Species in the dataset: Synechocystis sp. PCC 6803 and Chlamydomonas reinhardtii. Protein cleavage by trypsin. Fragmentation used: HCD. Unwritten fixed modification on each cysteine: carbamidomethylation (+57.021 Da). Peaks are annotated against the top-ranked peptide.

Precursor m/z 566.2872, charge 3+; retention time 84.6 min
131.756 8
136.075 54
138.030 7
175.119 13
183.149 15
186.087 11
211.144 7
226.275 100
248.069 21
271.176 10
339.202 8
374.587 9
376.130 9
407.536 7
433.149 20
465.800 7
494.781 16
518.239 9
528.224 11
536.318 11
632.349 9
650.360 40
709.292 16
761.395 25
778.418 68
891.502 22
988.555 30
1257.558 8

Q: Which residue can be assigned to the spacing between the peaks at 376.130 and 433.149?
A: Gap of 57.019 observed, consistent with residue mass 57.021 for glycine (G).

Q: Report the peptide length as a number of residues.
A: 14 residues.

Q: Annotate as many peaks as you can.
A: 175.119 y_1+, 536.318 y_4+, 650.360 y_5+, 778.418 y_6+, 891.502 y_7+, 988.555 y_8+, 494.781 y_8++, 248.069 b_2+, 376.130 b_3+, 433.149 b_4+, 709.292 b_6+, 271.176 y_2-NH3+, 632.349 y_5-H2O+, 761.395 y_6-NH3+, 528.224 b_5-H2O+, 183.149 int. PL-CO, 186.087 int. QG, 211.144 int. PL, 339.202 int. PLQ, 136.075 imm Y

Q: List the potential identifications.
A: SCQGIYPLQNTFIR
Confidence: 0.99

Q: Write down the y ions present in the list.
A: y1, y4, y5, y6, y7 and y8.

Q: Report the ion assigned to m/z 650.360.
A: m/z 650.360 = y_5+; the last 5 residues (NTFIR), charge 1+.